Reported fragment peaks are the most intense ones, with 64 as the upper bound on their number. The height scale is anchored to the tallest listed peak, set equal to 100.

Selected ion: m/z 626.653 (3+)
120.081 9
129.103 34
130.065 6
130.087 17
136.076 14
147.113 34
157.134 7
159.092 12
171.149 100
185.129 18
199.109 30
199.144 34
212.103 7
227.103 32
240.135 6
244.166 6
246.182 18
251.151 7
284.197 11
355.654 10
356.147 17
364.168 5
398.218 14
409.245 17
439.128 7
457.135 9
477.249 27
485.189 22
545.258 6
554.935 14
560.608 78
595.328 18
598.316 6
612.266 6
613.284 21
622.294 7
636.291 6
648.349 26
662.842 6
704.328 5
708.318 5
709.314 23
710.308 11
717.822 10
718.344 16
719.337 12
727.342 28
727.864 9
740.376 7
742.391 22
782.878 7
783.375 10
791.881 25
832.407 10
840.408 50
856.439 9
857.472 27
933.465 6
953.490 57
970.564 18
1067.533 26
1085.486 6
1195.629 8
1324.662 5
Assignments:
- 147.113: y1
- 246.182: y2
- 409.245: y3
- 595.328: y4
- 742.391: y5
- 856.439: y6
- 953.490: y7
- 477.249: y7^2
- 1067.533: y8
- 1195.629: y9
- 598.316: y9^2
- 1324.662: y10
- 662.842: y10^2
- 791.881: y12^2
- 840.408: y13^2
- 560.608: y13^3
- 199.144: b2
- 129.103: y1-H2O
- 130.087: y1-NH3
- 782.878: y12-H2O^2
- 783.375: y12-NH3^2
- 171.149: a2
- 199.109: int(PE-CO)
- 212.103: int(NP)
- 227.103: int(PE)
- 356.147: int(PEE)
- 485.189: int(PEEE)
- 613.284: int(PEEEK)
- 708.318: int(PNFWY)
- 120.081: imm. F
- 136.076: imm. Y
- 159.092: imm. W
Possible identities:
1) VVPEEEKNPNFWYVK: 99%
Calculated mass: 1876.9359 Da
Intensity explained: 68%
Bond coverage: 12 of 14
Taxon: Danio rerio
Cleavage: one end was not made by the enzyme
Order taken from the database: none

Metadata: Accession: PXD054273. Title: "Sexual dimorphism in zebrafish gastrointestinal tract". Taxon: Danio rerio. The sample: material: gastrointestinal tract. Cleaved with trypsin. Recorded with HCD fragmentation (instrument: Q Exactive HF).